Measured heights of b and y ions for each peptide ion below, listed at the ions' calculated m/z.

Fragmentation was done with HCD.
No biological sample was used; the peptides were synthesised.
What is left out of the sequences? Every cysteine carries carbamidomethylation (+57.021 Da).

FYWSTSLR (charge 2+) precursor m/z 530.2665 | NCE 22
175.119(0.010) y1;
311.139(0.350) b2;
375.201(0.100) y6++;
456.732(0.050) y7++;
476.283(0.070) y4;
497.218(0.070) b3;
563.315(0.330) y5;
584.250(0.020) b4;
749.394(1.000) y6;
912.457(0.070) y7

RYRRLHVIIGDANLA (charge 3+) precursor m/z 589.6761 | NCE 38
203.139(0.190) y2;
316.691(0.010) b4++;
320.172(0.020) b2;
441.762(0.050) b6++;
476.273(0.020) b3;
491.296(0.090) b7++;
547.838(0.160) b8++;
604.380(0.060) b9++;
632.891(0.160) b10++;
690.405(0.810) b11++;
725.923(0.350) b12++;
782.945(1.000) b13++

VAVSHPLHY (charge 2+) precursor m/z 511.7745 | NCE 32
171.113(0.720) b2;
182.081(0.220) y1;
270.181(0.080) b3;
319.140(0.510) y2;
333.672(0.150) y5++;
357.213(0.040) b4;
377.188(0.250) y6++;
421.238(0.100) b8++;
426.722(0.300) y7++;
432.224(0.100) y3;
462.240(0.410) y8++;
494.272(0.120) b5;
529.277(1.000) y4;
591.325(0.030) b6;
666.336(0.140) y5;
704.409(0.140) b7;
753.368(0.570) y6;
841.468(0.070) b8;
852.436(0.480) y7;
923.473(0.270) y8

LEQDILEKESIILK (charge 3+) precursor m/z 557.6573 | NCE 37
147.113(1.000) y1;
187.144(0.050) y3++;
243.134(0.510) b2;
260.197(0.840) y2;
373.281(0.240) y3;
415.771(0.030) y7++;
486.219(0.190) b4;
486.365(0.050) y4;
536.834(0.120) y9++;
573.397(0.270) y5;
593.376(0.190) y10++;
599.304(0.110) b5;
650.890(0.060) y11++;
702.440(0.340) y6;
714.919(0.110) y12++;
779.440(0.150) y13++;
830.535(0.460) y7;
959.577(0.460) y8;
1072.661(0.380) y9;
1185.745(0.040) y10;
1300.772(0.050) y11

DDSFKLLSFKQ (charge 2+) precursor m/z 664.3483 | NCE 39
147.076(1.000) y1;
231.061(0.700) b2;
275.171(0.710) y2;
318.093(0.700) b3;
422.240(0.130) y3;
432.271(0.030) y7++;
465.162(0.140) b4;
505.805(0.010) y8++;
509.272(0.210) y4;
549.321(0.020) y9++;
591.314(0.040) b10++;
593.257(0.100) b5;
622.356(0.130) y5;
706.341(0.440) b6;
735.440(0.130) y6;
819.425(0.120) b7;
863.535(0.110) y7;
906.457(0.060) b8;
1010.603(0.020) y8;
1053.525(0.020) b9;
1097.635(0.010) y9

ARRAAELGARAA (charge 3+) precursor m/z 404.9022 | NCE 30
161.092(0.083) y2;
192.627(0.104) b3++;
223.130(0.021) y5++;
228.146(0.062) b2;
263.664(0.021) b5++;
279.672(0.042) y6++;
317.193(0.042) y3;
328.185(0.313) b6++;
384.727(0.062) b7++;
388.230(0.104) y4;
413.238(0.188) b8++;
445.252(1.000) y5;
448.757(0.208) b9++;
493.281(0.083) y10++;
558.336(0.458) y6;
687.378(0.104) y7;
758.416(0.062) y8;
829.453(0.042) y9

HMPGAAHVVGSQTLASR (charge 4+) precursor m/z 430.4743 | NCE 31
175.119(0.230) y1;
223.640(0.020) y4++;
262.151(0.190) y2;
269.107(0.730) b2;
333.188(1.000) y3;
351.661(0.430) b7++;
401.195(0.220) b8++;
446.272(0.440) y4;
450.729(0.130) b9++;
479.240(0.140) b10++;
522.756(0.110) b11++;
547.320(0.260) y5;
565.255(0.150) b6;
586.785(0.020) b12++;
702.314(0.050) b7;
762.410(0.040) y7

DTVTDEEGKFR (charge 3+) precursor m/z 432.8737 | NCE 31
175.119(0.180) y1;
217.082(0.420) b2;
254.156(0.050) y4++;
316.150(0.030) b3;
318.677(0.030) y5++;
322.187(0.110) y2;
383.198(0.150) y6++;
417.198(0.020) b4;
440.712(0.310) y7++;
450.282(0.040) y3;
491.235(1.000) y8++;
507.304(0.310) y4;
540.770(0.350) y9++;
591.293(0.020) y10++;
636.346(0.230) y5;
765.389(0.220) y6;
880.416(0.250) y7;
981.464(0.110) y8

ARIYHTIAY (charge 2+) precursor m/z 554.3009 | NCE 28
182.081(0.120) y1;
253.118(0.170) y2;
321.180(0.210) b5++;
341.230(0.010) b3;
366.202(0.020) y3;
371.703(1.000) b6++;
428.245(0.400) b7++;
463.764(0.640) b8++;
467.250(0.010) y4;
504.293(0.060) b4;
604.309(0.020) y5;
641.352(0.200) b5;
742.399(0.210) b6;
855.484(0.120) b7;
926.521(0.050) b8